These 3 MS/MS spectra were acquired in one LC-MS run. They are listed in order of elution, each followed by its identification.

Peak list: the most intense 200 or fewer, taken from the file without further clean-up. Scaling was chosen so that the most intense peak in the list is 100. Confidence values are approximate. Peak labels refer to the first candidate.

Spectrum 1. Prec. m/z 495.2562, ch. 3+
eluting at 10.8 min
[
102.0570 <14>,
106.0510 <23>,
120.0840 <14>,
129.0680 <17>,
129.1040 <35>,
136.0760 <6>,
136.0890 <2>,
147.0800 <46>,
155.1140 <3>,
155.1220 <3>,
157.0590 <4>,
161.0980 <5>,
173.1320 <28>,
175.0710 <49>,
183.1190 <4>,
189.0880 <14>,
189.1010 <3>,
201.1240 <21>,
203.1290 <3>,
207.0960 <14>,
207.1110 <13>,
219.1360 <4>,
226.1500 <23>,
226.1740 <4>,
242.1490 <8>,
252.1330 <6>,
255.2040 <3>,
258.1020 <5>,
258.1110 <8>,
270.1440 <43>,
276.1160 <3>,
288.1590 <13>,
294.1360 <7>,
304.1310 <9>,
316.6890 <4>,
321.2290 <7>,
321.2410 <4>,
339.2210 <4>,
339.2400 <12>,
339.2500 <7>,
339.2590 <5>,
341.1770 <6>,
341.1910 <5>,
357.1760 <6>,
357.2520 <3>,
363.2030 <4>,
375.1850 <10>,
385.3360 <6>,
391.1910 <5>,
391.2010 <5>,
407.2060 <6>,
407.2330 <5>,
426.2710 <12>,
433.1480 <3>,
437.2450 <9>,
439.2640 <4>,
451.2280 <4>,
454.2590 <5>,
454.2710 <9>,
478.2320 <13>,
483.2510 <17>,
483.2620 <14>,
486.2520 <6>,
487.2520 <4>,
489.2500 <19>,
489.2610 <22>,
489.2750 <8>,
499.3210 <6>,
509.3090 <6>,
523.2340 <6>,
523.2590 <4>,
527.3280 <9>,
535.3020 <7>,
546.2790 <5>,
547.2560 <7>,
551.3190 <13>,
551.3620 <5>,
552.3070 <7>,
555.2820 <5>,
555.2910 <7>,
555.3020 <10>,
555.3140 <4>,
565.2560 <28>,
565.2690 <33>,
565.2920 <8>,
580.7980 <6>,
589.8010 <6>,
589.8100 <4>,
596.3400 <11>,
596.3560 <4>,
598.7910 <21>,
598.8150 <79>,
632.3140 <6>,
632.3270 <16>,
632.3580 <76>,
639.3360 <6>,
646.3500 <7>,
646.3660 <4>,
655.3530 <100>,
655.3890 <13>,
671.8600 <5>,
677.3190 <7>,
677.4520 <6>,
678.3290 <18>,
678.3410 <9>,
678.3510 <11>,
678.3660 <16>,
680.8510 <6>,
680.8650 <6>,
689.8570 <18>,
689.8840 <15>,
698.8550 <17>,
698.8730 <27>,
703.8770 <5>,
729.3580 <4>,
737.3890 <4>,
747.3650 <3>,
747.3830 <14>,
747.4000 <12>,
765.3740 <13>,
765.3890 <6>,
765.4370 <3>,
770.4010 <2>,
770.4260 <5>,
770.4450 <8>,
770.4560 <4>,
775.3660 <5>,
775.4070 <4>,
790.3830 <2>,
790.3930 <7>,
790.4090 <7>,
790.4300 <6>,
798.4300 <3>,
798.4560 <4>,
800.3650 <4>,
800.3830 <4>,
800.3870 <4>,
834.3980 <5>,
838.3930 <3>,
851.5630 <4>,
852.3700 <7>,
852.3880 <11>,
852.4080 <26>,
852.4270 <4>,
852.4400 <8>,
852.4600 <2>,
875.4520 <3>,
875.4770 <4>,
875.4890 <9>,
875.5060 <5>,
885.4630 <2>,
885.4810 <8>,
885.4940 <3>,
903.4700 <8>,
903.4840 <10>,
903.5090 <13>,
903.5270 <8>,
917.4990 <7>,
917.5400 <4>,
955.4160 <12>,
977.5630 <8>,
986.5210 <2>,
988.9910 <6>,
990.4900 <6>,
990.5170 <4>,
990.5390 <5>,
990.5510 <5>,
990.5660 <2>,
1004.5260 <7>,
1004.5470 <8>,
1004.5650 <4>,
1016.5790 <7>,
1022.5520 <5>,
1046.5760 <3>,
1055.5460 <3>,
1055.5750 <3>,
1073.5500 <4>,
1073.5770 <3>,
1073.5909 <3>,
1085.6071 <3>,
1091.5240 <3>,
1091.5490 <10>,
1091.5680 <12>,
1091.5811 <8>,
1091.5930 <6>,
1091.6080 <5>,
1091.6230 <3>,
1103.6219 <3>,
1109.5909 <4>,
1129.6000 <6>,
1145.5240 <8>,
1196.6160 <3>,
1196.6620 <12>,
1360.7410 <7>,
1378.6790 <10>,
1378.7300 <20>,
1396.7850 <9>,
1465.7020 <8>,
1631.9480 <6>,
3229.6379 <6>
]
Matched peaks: 106.0510 [y1 +S] | 207.0960 [y2 +T] | 294.1360 [y3 +S] | 407.2060 [y4 +I] | 535.3020 [y5 +K] | 632.3580 [y6 +P] | 316.6890 [y6(2+)] | 747.3830 [y7 +D] | 875.4890 [y8 +K] | 1022.5520 [y9 +F] | 1109.5909 [y10 +S] | 555.2910 [y10(2+)] | 1196.6620 [y11 +S] | 598.8150 [y11(2+)] | 655.3530 [y12(2+) +I] | 1396.7850 [y13 +S] | 698.8730 [y13(2+)] | 175.0710 [b2 +SS] | 288.1590 [b3 +I] | 375.1850 [b4 +S] | 737.3890 [b7 +SFK] | 852.4080 [b8 +D] | 639.3360 [b12(2+)] | 1378.7300 [b13 +T] | 689.8570 [b13(2+)] | 189.0880 [y2-18] | 276.1160 [y3-18] | 729.3580 [y7-18] | 1004.5470 [y9-18] | 1091.5680 [y10-18] | 546.2790 [y10-18(2+)] | 589.8010 [y11-18(2+)] | 646.3500 [y12-18(2+)] | 157.0590 [b2-18] | 270.1440 [b3-18] | 357.1760 [b4-18] | 834.3980 [b8-18] | 1360.7410 [b13-18] | 680.8650 [b13-18(2+)] | 147.0800 [a2] | 489.2610 [prec-18(3+)] | 173.1320 [internal SI-28] | 201.1240 [internal SI] | 226.1500 [internal PK] | 339.2400 [internal PKI] | 341.1770 [internal KDP] | 363.2030 [internal SFK] | 391.2010 [internal FKD] | 426.2710 [internal PKIS] | 454.2710 [internal DPKI] | 478.2320 [internal SFKD]
Possible peptides:
#1 SSISSFKDPKISTS 0.99
PTMs: none | Organism: Homo sapiens

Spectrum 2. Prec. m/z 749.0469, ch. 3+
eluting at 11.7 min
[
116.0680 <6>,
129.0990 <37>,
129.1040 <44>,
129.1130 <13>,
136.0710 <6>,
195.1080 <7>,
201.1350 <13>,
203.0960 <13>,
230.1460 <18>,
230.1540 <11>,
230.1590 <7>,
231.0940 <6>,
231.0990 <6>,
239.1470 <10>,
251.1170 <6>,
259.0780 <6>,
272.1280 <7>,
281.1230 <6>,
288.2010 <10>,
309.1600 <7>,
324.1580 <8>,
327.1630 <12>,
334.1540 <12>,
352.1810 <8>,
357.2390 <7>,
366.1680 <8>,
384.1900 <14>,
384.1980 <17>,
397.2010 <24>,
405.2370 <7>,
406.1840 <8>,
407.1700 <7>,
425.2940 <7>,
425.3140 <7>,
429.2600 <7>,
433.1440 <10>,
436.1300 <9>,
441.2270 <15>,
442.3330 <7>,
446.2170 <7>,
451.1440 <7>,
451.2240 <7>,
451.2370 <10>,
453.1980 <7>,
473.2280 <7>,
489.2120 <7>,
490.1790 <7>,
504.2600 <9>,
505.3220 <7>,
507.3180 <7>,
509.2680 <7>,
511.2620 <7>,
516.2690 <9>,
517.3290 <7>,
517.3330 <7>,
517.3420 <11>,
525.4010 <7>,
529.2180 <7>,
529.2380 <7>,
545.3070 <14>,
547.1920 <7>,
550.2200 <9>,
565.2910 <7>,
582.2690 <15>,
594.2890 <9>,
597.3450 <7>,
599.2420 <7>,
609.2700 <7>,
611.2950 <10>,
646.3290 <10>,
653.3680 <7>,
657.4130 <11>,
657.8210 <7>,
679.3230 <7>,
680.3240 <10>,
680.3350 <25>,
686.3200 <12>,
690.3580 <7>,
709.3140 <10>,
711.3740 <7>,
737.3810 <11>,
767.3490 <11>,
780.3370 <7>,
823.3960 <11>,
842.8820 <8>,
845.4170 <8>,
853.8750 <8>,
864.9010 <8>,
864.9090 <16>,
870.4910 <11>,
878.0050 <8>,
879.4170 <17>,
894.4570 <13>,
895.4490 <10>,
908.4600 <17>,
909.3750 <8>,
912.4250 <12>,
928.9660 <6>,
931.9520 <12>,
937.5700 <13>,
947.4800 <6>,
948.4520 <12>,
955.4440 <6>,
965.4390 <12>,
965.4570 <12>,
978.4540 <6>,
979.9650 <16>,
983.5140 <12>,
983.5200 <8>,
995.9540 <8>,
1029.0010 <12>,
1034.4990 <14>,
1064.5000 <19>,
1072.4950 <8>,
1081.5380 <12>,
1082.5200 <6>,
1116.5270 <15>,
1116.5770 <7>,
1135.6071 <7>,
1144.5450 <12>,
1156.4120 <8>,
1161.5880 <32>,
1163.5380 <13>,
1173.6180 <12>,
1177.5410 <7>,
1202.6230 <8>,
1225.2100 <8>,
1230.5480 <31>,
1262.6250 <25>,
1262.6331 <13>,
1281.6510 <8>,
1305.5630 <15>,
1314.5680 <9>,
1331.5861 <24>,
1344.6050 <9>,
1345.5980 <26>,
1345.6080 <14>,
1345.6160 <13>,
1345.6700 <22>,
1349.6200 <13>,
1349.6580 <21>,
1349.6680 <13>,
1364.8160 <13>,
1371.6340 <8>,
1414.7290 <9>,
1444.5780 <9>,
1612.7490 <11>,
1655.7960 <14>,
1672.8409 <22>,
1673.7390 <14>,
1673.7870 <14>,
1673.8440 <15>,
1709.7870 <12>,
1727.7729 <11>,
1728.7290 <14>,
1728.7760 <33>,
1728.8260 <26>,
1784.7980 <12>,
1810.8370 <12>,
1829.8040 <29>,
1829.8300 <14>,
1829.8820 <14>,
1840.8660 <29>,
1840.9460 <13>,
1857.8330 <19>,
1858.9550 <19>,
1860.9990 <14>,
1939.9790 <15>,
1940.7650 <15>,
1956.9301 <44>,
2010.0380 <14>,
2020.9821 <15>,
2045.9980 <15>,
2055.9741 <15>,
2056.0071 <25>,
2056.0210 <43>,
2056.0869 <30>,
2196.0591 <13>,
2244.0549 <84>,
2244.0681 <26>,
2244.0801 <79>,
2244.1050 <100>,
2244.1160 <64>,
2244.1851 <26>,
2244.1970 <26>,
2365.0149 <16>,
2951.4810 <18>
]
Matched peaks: 288.2010 [y3 +VIG] | 517.3420 [y5 +TK] | 983.5140 [y9] | 384.1900 [b4] | 441.2270 [b5 +G] | 1034.4990 [b10] | 1163.5380 [b11 +E] | 582.2690 [b11(2+)] | 1262.6250 [b12 +V] | 1349.6580 [b13 +S] | 1728.7760 [b16 +YTD] | 864.9090 [b16(2+)] | 1829.8300 [b17 +T] | 1029.0010 [b19(2+) +KV] | 879.4170 [y8-17] | 965.4570 [y9-18] | 845.4170 [y15-18(2+)] | 894.4570 [y16-17(2+)] | 366.1680 [b4-18] | 1331.5861 [b13-18] | 1939.9790 [b18-18] | 129.1130 [imm(R)]
Possible peptides:
#1 TPGQGPDRPQEVSYTDTKVIG 0.90
PTMs: none | Organism: Homo sapiens

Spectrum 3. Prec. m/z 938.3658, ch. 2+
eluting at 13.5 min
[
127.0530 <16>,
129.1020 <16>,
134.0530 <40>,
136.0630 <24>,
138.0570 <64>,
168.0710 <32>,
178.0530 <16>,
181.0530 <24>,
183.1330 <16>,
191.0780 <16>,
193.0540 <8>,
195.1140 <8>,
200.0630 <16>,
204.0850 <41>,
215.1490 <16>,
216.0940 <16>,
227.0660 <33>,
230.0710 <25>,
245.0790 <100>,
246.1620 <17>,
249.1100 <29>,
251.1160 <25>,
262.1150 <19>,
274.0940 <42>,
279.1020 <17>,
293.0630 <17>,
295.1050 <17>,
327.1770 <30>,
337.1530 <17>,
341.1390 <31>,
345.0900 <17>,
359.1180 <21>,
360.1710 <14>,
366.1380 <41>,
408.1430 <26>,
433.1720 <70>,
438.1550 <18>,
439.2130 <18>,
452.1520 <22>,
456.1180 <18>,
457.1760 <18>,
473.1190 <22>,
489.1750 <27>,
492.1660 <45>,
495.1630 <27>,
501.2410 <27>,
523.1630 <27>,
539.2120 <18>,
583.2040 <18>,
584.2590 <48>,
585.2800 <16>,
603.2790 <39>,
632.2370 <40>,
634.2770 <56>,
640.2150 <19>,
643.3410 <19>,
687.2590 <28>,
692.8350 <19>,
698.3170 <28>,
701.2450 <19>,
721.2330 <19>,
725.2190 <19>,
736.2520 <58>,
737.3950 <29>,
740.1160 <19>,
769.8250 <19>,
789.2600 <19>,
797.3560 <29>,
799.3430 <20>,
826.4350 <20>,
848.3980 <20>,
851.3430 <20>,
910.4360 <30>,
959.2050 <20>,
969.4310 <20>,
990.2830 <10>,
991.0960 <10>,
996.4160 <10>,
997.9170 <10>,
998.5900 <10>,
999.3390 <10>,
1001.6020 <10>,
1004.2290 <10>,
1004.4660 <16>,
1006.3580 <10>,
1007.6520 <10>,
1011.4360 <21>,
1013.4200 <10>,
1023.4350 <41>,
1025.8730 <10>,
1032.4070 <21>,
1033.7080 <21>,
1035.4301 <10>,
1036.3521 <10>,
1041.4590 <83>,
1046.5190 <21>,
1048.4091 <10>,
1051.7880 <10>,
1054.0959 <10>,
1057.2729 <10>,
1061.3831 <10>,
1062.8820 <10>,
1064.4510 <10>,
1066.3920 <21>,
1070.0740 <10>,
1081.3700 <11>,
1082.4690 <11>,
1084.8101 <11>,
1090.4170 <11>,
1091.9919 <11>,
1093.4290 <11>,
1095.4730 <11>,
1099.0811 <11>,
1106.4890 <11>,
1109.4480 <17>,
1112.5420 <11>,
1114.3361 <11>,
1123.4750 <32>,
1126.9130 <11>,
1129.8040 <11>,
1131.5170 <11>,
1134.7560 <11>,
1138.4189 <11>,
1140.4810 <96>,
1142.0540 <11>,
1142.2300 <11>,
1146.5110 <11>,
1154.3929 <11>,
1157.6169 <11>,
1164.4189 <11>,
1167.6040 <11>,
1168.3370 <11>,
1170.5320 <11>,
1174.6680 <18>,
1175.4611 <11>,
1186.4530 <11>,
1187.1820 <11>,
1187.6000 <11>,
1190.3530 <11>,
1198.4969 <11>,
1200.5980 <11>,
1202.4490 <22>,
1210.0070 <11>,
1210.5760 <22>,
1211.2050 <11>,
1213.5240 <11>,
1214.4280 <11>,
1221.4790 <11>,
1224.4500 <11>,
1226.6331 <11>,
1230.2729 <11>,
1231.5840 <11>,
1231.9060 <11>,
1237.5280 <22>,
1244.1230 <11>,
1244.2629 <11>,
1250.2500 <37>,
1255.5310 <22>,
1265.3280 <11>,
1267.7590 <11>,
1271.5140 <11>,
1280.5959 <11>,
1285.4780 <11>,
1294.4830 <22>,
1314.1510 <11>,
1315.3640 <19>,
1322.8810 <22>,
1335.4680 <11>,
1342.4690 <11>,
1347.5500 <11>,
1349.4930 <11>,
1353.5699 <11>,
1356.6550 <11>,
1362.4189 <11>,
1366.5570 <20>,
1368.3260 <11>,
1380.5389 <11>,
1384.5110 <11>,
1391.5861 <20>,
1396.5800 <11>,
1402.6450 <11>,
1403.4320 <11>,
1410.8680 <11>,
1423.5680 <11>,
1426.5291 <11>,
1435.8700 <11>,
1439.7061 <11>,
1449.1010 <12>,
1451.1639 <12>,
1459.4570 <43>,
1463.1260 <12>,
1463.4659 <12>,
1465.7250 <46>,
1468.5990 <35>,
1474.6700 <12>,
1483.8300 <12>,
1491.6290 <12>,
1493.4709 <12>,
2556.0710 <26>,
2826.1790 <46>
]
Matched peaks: 492.1660 [y5] | 736.2520 [y7 +DE] | 1353.5699 [y12] | 1468.5990 [y13 +D] | 245.0790 [b2 +DE] | 408.1430 [b3 +Y] | 523.1630 [b4 +D] | 1041.4590 [b8] | 1140.4810 [b9 +V] | 1255.5310 [b10 +D] | 230.0710 [y3-18] | 1093.4290 [y10-17] | 227.0660 [b2-18] | 1023.4350 [b8-18] | 1123.4750 [b9-17] | 1237.5280 [b10-18] | 1366.5570 [b11-18] | 1013.4200 [a8] | 359.1180 [internal DEN]
Possible peptides:
#1 DEYDENKFVDEEDGGD 0.90
PTMs: none | Organism: Homo sapiens

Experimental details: Sample from Homo sapiens. HLA-DQ-bound peptides were purified with an HLA-DQ-specific antibody from 16 HLA-homozygous B lymphoblastoid cell lines covering 14 frequent HLA-DQ molecules. The data were used to train and evaluate a peptide presentation predictor and to test whether trans-only HLA-DQ alpha/beta variants contribute to the HLA-DQ immunopeptidome. Each cell line's eluate was fractionated by reversed-phase HPLC, and each fraction was run separately. Sample conditions: run type: fraction series; strain: IHW09004; material: HLA-homozygous B lymphoblastoid cells; medium: RPMI with 15% fetal bovine serum and sodium pyruvate; extract: HLA-DQ-bound peptides (SPVL3 antibody affinity eluate); fraction: RP-HPLC fraction 18. There was no protease digestion in this experiment. These spectra were measured on TripleTOF 5600.